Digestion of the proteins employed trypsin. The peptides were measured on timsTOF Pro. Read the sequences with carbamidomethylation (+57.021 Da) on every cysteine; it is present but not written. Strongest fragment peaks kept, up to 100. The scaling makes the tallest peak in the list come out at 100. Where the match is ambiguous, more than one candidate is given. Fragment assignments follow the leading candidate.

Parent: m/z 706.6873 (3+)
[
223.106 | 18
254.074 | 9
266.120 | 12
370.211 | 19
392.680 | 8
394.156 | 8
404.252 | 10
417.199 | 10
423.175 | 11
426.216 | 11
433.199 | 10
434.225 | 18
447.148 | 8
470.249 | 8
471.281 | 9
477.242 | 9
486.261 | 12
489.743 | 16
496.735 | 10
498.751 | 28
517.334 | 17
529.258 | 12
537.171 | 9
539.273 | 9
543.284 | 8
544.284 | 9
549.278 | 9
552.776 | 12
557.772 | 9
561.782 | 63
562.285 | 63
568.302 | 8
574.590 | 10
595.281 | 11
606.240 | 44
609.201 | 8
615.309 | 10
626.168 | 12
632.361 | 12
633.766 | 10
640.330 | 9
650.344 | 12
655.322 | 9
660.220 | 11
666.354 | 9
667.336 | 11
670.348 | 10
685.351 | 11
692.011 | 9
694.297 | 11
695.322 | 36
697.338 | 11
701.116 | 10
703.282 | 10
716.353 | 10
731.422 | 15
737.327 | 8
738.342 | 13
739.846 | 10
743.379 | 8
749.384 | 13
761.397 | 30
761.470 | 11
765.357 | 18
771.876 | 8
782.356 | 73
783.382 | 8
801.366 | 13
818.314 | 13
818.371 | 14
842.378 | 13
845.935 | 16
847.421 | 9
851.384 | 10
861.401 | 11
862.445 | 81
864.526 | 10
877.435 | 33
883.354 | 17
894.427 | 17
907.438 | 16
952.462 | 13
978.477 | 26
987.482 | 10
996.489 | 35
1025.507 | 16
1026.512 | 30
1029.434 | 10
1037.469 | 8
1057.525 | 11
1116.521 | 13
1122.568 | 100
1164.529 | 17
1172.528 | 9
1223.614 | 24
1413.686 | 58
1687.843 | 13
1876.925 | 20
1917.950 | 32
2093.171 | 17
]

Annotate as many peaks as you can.
404.252	y3+
517.334	y4+
632.361	y5+
761.397	y6+
862.445	y7+
1025.507	y8+
1122.568	y9+
561.782	y9++
1223.614	y10+
695.322	b6+
782.356	b7+
996.489	b9+
498.751	b9++
801.366	b14++
743.379	y6-H2O+
552.776	y9-H2O++
877.435	b8-H2O+
978.477	b9-H2O+
489.743	b9-H2O++
667.336	a6+
606.240	int. PYTED
562.285	y9++ isotope

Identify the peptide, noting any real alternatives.
1. AQMVHQSLTPYTEDLKEK (0.99)

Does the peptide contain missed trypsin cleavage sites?
1, namely after K16.

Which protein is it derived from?
Apolipoprotein A-I-like (LOC113059710, A0A6P6LHG7, Carassius auratus), residues 215 to 232.

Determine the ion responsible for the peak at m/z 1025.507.
The peak at m/z 1025.507 is the ion y8+, which here means the last 8 residues (YTEDLKEK), charge 1+.

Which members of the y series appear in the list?
y3, y4, y5, y6, y7, y8, y9 and y10.